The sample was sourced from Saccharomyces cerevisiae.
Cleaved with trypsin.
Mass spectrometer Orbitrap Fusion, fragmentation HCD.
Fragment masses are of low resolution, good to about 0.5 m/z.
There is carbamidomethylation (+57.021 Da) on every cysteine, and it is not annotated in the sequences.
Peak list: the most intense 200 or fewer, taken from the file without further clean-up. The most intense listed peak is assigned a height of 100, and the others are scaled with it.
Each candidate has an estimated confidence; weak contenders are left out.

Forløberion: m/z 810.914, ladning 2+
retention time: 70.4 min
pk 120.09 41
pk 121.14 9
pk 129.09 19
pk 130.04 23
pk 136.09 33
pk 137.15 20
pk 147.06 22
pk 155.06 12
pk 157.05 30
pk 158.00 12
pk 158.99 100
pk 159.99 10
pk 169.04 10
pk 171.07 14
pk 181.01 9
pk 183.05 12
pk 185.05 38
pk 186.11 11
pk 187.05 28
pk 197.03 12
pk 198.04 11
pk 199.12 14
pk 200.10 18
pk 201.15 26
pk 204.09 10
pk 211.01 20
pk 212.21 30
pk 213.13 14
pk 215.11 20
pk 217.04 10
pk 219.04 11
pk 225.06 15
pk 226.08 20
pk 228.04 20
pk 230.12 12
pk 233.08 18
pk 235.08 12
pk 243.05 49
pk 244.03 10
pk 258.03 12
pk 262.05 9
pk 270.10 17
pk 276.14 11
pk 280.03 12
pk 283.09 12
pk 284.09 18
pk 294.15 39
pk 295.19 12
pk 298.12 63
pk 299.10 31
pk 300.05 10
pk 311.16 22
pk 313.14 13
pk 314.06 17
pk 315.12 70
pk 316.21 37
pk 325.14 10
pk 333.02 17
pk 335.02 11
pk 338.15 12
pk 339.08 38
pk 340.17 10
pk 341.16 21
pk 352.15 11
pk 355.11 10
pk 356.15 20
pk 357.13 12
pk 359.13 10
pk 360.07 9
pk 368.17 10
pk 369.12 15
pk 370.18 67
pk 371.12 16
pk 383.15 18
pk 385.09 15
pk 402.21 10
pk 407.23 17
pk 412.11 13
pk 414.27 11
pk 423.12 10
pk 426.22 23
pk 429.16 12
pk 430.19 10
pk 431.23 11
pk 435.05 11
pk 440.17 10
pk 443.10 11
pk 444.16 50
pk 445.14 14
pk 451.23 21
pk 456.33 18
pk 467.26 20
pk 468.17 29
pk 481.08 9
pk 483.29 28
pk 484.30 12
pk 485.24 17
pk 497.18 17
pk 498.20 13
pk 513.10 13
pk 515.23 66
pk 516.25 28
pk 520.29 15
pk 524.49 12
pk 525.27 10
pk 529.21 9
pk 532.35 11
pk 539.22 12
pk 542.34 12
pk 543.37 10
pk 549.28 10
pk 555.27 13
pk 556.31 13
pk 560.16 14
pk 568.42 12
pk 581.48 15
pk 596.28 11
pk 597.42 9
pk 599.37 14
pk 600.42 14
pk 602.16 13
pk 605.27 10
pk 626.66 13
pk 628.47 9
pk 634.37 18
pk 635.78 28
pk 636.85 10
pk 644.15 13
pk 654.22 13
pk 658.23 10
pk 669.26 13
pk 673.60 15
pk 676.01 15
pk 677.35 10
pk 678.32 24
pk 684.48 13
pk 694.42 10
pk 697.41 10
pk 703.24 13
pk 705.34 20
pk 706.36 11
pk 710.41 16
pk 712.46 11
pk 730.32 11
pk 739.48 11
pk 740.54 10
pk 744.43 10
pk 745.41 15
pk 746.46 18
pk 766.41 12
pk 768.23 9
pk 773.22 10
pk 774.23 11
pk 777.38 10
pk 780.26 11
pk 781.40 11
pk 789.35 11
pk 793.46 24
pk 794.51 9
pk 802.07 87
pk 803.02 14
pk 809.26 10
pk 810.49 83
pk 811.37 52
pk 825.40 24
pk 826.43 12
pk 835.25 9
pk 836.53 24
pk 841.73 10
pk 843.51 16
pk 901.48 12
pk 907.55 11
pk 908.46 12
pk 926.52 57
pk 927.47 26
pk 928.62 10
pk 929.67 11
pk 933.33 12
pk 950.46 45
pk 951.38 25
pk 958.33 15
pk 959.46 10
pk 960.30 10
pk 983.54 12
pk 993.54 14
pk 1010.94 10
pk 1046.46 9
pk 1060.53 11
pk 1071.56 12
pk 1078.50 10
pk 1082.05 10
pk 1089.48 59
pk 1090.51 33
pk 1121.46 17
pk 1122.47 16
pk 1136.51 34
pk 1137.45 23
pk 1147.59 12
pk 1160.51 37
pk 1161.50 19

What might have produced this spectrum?
1) QNLEWNMANLLFK - 0.99

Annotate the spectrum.
mz,ion
120.09,imm. F
147.06,y1
158.99,imm. W
215.11,a2
225.06,b2-18
226.08,b2-17
243.05,b2
294.15,y2
338.15,b3-18
339.08,b3-17
356.15,b3
407.23,y3
468.17,b4-17
485.24,b4
520.29,y4
634.37,y5
654.22,b5-17
705.34,y6
706.36,y6+i
802.07,precursor-18(2+)
836.53,y7
950.46,y8
951.38,y8+i
1136.51,y9
1137.45,y9+i

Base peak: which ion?
For m/z 158.99, the assignment is imm. W: the immonium ion of tryptophan.

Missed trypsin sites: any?
None present.

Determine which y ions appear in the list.
y1, y2, y3, y4, y5, y6, y7, y8 and y9.